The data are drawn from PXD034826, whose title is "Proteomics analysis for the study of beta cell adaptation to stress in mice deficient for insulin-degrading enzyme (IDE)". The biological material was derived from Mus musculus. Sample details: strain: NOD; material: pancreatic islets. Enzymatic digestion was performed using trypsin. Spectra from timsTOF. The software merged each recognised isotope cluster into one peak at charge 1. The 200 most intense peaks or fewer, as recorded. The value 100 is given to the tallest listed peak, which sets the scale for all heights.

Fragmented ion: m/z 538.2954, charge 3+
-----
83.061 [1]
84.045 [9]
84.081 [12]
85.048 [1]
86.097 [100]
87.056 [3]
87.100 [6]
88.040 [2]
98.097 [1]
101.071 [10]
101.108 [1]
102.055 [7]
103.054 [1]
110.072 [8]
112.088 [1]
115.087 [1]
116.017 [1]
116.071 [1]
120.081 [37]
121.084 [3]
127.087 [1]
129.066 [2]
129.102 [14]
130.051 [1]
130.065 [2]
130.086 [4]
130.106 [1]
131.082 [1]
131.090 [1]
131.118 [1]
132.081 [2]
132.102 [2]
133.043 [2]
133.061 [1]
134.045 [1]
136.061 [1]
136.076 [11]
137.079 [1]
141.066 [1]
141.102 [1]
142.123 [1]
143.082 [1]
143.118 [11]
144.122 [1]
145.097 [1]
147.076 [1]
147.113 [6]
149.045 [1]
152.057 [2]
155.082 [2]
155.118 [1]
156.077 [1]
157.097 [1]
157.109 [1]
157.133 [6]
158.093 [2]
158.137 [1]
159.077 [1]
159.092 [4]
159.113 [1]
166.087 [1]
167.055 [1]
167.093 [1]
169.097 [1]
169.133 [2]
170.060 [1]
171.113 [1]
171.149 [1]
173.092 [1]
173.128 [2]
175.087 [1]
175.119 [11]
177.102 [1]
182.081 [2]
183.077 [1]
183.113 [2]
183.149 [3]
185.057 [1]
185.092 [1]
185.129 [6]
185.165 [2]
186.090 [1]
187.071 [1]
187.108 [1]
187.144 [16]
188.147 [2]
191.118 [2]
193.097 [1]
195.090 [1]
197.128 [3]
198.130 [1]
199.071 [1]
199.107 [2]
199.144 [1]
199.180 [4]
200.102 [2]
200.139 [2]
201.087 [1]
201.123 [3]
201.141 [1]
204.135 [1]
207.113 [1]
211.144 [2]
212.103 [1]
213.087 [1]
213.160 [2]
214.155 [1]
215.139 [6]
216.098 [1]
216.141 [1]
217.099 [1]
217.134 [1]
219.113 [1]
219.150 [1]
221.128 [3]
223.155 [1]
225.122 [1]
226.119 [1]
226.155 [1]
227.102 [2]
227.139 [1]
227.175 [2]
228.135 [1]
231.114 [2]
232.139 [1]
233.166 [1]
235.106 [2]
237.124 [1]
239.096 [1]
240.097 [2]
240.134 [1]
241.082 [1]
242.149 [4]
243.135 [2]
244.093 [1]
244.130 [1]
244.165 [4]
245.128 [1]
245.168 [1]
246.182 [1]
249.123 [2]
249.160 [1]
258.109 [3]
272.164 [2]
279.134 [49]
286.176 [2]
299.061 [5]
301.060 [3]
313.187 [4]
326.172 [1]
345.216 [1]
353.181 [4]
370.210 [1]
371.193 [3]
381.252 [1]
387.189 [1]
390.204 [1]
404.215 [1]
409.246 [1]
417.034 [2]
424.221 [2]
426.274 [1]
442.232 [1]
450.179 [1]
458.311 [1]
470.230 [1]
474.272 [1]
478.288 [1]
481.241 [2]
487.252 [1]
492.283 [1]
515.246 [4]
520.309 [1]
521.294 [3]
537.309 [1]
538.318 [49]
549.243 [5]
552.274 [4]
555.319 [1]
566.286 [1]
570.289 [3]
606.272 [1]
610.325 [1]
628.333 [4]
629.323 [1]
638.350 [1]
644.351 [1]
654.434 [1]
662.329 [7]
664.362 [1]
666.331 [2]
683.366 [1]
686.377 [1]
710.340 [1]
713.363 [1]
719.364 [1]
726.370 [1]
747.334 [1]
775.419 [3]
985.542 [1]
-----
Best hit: (+57.02)-LTDQLPLIIVC(+57.02)DR 0.60; else LTD(+57.02)QLPLIIVC(+57.02)DR 0.10
The doubt is over which residue is modified.
Observed mass: 1611.864 Da
Assigned peaks (top candidate):
imm(Q-NH3)	84.05
imm(Q-NH3) 13C	85.05
imm(L/I)	86.10
imm(L/I) 13C	87.10
imm(D)	88.04
imm(Q)	101.07
imm(R-NH3)	112.09
imm(C(cam))	133.04
a1	143.12
a1 13C	144.12
y1-H2O	157.11
y1-NH3	158.09
b1	171.11
y1	175.12
a2	244.17
a2 13C	245.17
b2	272.16
b3	387.19
y3	450.18
a4	487.25
b4	515.25
y4	549.24
b5-H2O	610.33
b5	628.33
y5	662.33
y12-NH3^2	713.36
y6	775.42
y8	985.54